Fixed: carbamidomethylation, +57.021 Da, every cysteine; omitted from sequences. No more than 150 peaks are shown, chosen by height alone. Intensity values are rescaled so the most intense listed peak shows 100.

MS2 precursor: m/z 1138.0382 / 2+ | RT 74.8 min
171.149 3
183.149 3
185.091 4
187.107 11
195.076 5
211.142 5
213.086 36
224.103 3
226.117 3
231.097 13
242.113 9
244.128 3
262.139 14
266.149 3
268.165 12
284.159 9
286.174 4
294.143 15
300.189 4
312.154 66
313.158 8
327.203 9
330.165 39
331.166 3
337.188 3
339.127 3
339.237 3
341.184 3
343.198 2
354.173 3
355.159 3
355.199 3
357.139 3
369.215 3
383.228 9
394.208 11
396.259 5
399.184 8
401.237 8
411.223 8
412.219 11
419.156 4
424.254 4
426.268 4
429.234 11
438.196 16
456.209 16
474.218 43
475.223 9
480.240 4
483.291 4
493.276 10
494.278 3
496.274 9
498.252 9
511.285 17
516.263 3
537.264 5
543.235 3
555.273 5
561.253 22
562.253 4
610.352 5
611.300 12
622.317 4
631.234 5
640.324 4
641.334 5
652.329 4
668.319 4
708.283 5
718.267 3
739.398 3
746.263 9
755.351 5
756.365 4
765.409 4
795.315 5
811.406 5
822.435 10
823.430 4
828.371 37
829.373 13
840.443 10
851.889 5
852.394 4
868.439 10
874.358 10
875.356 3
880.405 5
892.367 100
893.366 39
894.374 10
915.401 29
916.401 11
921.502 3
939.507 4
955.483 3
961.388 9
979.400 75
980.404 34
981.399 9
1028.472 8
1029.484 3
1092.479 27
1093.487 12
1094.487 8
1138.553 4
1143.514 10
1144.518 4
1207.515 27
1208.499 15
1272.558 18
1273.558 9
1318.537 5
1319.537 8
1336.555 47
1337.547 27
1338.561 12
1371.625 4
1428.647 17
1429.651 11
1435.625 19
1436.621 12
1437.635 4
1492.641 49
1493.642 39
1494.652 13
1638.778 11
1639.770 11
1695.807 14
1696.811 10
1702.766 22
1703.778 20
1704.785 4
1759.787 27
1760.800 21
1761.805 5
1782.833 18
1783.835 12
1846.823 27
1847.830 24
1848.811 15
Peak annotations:
ion	m/z
y2 +DK	262.14
y4 +PD	474.22
y5 +S	561.25
y6 +M(ox)	708.28
y7 +S	795.32
y8 +P	892.37
y9 +S	979.40
y10 +I	1092.48
y11 +D	1207.52
y12 +E	1336.56
y13 +V	1435.63
y14 +G	1492.64
y16 +PL	1702.77
y16 2+	851.89
y17 +G	1759.79
y17 2+	880.41
y18 +S	1846.82
b2 +ET	231.10
b3 +V	330.17
b4 +V	429.23
b5 +S	516.26
b9	840.44
b10 +V	939.51
y2-H2O	244.13
y4-H2O	456.21
y5-H2O	543.24
y8-CH4SO	828.37
y8-H2O	874.36
y9-H2O	961.39
y11-CH4SO	1143.51
y12-CH4SO	1272.56
y12-H2O	1318.54
y12-NH3	1319.54
y13-CH4SO	1371.63
y14-CH4SO	1428.65
y16-CH4SO	1638.78
y17-CH4SO	1695.81
y18-CH4SO	1782.83
y18-NH3 2+	915.40
b2-H2O	213.09
b3-H2O	312.15
b4-H2O	411.22
b5-H2O	498.25
b6-H2O	555.27
b7-H2O	652.33
b8-H2O	765.41
b9-H2O	822.44
b10-H2O	921.50
a4	401.24
PL-CO internal	183.15
SP internal	185.09
VS internal	187.11
PL internal	211.14
SGP-H2O internal	224.10
SGP internal	242.11
GPL internal	268.17
VVS internal	286.17
TVV internal	300.19
VVSG internal	343.20
SGPL internal	355.20
SPSM(ox) internal	419.16
PLGVE internal	496.27
PLGVED internal	611.30
PSM(ox)SPD internal	631.23
b3-H2O iso1	313.16
b3 iso1	331.17
y4 iso1	475.22
y5 iso1	562.25
y8-CH4SO iso1	829.37
y16 2+ iso1	852.39
y8-H2O iso1	875.36
y8 iso1	893.37
y8 iso2	894.37
y9 iso1	980.40
y9 iso2	981.40
y10 iso1	1093.49
y10 iso2	1094.49
y11-CH4SO iso1	1144.52
y12-CH4SO iso1	1273.56
y12 iso1	1337.55
y12 iso2	1338.56
y14-CH4SO iso1	1429.65
y13 iso1	1436.62
y13 iso2	1437.64
y14 iso1	1493.64
y14 iso2	1494.65
y16-CH4SO iso1	1639.77
y17-CH4SO iso1	1696.81
y16 iso1	1703.78
y16 iso2	1704.79
y17 iso1	1760.80
y17 iso2	1761.81
y18-CH4SO iso1	1783.84
y18 iso1	1847.83
Call: ETVVSGPLGVEDISPSM(ox)SPDDK, 99%
PTMs: oxidation on M17
Formula: C95H155N23O39S
Monoisotopic mass: 2274.0573 Da
Cleavages seen: 17 of 21
Residues the ladder does not order: E1-T2, P7-L8, P19-D20, D21-K22

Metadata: Source organism: Mus musculus. Sample details: material: embryonic stem cells. Cleavage enzyme: trypsin. Instrument of acquisition: Q Exactive Plus.